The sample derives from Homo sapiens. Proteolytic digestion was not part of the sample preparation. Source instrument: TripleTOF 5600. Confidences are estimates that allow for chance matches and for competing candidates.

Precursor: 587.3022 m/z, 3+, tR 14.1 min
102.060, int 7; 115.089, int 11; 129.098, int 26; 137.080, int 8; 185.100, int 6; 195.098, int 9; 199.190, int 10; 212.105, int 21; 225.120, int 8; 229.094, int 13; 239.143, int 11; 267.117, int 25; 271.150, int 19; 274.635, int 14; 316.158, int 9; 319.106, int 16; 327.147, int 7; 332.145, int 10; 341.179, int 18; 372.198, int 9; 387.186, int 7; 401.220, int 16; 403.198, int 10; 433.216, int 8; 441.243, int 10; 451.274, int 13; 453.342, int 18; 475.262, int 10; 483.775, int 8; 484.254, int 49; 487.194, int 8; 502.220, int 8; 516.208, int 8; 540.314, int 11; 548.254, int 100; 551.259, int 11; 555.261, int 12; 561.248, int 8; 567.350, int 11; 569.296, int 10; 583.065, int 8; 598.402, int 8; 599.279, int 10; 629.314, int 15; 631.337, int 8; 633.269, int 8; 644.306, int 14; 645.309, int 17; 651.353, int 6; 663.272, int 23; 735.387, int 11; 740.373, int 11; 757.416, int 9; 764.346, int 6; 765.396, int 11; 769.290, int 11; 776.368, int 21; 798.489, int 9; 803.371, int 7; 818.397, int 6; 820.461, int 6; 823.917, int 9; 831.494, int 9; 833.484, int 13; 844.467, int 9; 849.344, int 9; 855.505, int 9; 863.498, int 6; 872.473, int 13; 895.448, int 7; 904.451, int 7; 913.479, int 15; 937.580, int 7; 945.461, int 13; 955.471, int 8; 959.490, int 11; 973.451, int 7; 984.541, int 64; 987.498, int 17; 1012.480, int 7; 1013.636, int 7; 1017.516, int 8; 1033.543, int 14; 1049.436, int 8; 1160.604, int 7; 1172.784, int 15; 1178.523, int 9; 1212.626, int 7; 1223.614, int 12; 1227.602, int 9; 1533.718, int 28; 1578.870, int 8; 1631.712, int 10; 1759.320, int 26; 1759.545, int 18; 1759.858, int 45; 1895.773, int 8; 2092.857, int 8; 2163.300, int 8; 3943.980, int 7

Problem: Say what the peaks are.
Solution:
  548.254 y4
  274.635 y4^2
  663.272 y5 +D
  332.145 y5^2
  776.368 y6 +L
  1049.436 y9 +SGE
  1178.523 y10 +E
  1533.718 y13 +NKI
  823.917 y14^2 +L
  798.489 b7
  855.505 b8 +G
  984.541 b9 +E
  1212.626 b11 +LD
  599.279 y5-CH4SO
  516.208 y9-H2O^2
  1227.602 y11-CH4SO
  483.775 b9-H2O^2
  484.254 b9-NH3^2
  540.314 b10-H2O^2
  199.190 a2
  387.186 int IESG

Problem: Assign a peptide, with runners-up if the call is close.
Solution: {"ILNKIESGELDPERM(ox)": "99%"}

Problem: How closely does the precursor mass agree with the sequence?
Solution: m/z (calc) = 587.3013; error = +1.5 ppm.